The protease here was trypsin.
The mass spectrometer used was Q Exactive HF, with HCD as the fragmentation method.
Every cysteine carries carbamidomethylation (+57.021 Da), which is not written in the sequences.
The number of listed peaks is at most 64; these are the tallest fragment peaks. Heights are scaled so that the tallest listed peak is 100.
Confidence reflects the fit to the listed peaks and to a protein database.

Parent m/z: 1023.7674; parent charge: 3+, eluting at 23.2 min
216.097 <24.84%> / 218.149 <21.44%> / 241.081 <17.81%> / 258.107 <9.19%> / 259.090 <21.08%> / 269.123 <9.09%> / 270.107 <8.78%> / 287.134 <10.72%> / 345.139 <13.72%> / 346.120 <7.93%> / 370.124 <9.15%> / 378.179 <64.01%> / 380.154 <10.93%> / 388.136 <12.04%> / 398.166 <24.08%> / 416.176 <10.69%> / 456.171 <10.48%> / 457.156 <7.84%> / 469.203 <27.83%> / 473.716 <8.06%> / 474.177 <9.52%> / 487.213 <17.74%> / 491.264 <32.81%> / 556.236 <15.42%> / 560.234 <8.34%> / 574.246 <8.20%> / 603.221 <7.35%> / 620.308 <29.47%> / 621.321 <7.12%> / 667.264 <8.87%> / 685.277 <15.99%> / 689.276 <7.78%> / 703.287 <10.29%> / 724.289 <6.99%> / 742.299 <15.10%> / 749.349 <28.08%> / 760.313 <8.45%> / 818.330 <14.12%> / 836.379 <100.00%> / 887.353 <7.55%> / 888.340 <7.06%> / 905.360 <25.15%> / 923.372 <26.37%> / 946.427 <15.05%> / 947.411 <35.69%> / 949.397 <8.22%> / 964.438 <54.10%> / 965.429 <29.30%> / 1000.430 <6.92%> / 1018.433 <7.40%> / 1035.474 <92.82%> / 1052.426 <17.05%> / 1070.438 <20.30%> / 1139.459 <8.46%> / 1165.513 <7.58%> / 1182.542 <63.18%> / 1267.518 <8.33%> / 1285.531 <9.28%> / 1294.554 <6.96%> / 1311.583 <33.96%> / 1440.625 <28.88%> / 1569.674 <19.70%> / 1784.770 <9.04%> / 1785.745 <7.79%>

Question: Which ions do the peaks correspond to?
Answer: 218.149 y2 | 378.179 y3 | 491.264 y4 | 620.308 y5 | 749.349 y6 | 836.379 y7 | 964.438 y8 | 1035.474 y9 | 1182.542 y10 | 1311.583 y11 | 1440.625 y12 | 1569.674 y13 | 1784.770 y15 | 1000.430 y17^2 | 416.176 b4 | 487.213 b5 | 574.246 b6 | 703.287 b7 | 760.313 b8 | 923.372 b9 | 1070.438 b10 | 1285.531 b12 | 946.427 y8-H2O | 947.411 y8-NH3 | 473.716 y8-H2O^2 | 1165.513 y10-NH3 | 1294.554 y11-NH3 | 270.107 b3-H2O | 398.166 b4-H2O | 469.203 b5-H2O | 556.236 b6-H2O | 685.277 b7-H2O | 742.299 b8-H2O | 905.360 b9-H2O | 1052.426 b10-H2O | 1139.459 b11-H2O | 1267.518 b12-H2O | 216.097 internal SQ | 241.081 internal EE-H2O | 258.107 internal QE | 259.090 internal EE | 269.123 internal GTQ-H2O | 287.134 internal GTQ | 345.139 internal SQE | 370.124 internal EEE-H2O | 388.136 internal EEE

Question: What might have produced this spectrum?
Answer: EGTQASEGYFSQSQEEEFAQSEELCAK
Est. probability: 0.99

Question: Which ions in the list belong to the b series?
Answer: b4, b5, b6, b7, b8, b9, b10 and b12.

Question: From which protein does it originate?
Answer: Drebrin (DBN1, Q16643), residues 589 to 615.

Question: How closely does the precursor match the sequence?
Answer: The m/z calculates to 1023.7682, so the error is -0.8 ppm.

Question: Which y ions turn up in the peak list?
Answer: y2, y3, y4, y5, y6, y7, y8, y9, y10, y11, y12, y13, y15 and y17.